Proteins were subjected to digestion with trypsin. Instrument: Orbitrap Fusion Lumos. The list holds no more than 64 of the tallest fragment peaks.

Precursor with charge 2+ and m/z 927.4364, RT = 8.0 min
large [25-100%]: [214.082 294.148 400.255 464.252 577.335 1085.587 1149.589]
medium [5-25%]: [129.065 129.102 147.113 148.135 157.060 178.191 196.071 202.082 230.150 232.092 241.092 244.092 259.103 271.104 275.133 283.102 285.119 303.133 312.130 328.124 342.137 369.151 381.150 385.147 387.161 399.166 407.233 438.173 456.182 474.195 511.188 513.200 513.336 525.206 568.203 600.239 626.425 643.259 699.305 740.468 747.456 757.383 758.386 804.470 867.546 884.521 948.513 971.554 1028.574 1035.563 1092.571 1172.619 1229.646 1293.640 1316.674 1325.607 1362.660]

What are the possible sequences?
1. SSGAGGGSGSGGSGSGGLIGLM[+15.9949]K, 99%

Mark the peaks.
464.252 y4+; 400.255 y4-CH4SO+; 294.148 y2+; 214.082 b3-H2O+; 1085.587 y13-CH4SO+; 577.335 y5+; 1149.589 y13+; 232.092 b3+; 740.468 y8-CH4SO+; 948.513 y10+; 513.336 y5-CH4SO+; 804.470 y8+; 230.150 y2-CH4SO+; 971.554 y11-CH4SO+; 1229.646 y15-CH4SO+; 1172.619 y14-CH4SO+; 1293.640 y15+; 456.182 b7-H2O+; 884.521 y10-CH4SO+; 1028.574 y12-CH4SO+; 147.113 y1+; 747.456 y7+; 342.137 b5-H2O+; 407.233 y3+; 1092.571 y12+; 285.119 b4-H2O+; 1316.674 y16-CH4SO+; 399.166 b6-H2O+; 1035.563 y11+; 129.065 int(GA); 626.425 y6-CH4SO+; 259.103 int(GGGS); 275.133 a4+; 474.195 b7+; 202.082 int(GGS); 157.060 b2-H2O+; 303.133 b4+; 600.239 b9-H2O+; 1362.660 y16-H2O+; 129.102 y1-H2O+

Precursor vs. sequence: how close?
Referenced to the computed m/z of 927.4365, the error is -0.1 ppm.

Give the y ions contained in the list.
y1, y2, y3, y4, y5, y7, y8, y10, y11, y12, y13 and y15.

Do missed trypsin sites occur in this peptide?
No missed cleavages.